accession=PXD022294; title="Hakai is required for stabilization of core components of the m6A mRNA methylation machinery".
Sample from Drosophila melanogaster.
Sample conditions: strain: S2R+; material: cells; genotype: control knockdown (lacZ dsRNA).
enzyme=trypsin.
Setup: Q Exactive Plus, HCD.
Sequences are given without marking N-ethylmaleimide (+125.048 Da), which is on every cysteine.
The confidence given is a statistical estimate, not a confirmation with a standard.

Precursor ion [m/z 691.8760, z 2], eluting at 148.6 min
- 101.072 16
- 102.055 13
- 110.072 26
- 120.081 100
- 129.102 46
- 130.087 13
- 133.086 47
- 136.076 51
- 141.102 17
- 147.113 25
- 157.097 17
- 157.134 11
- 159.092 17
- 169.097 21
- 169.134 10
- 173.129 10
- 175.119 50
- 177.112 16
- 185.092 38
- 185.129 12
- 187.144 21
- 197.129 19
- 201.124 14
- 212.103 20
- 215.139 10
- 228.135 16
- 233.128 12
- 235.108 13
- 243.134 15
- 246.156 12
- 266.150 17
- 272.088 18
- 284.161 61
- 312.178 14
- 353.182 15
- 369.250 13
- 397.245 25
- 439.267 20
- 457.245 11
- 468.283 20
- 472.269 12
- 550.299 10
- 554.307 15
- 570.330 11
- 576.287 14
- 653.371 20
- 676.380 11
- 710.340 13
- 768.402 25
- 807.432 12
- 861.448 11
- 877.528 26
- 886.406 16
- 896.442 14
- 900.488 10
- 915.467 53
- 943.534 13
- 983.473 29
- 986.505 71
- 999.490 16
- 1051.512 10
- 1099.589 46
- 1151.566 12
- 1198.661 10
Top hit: SPVLAFDVIEHR
Match confidence: confident
Error: +1.5 ppm
Matched intensity: 52%
Backbone bonds with an ion: 9 of 11
Protein match: Vacuolar protein sorting 13B, isoform A (Vps13B, Q9VAD3)
Protein positions: 473-484
Protein's organism: Drosophila melanogaster
Annotated peaks:
ion	m/z
y1	175.119
y2	312.178
y4	554.307
y5	653.371
y6	768.402
y7	915.467
y8	986.505
y9	1099.589
y9^2+	550.299
y10	1198.661
b2	185.092
b3	284.161
b4	397.245
b5	468.283
b3-18	266.150
a2	157.097
a4	369.250
internal LA-28	157.134
internal PV-28	169.134
internal LA	185.129
internal PV	197.129
internal IE-28	215.139
internal IE	243.134
imm E	102.055
imm H	110.072
imm F	120.081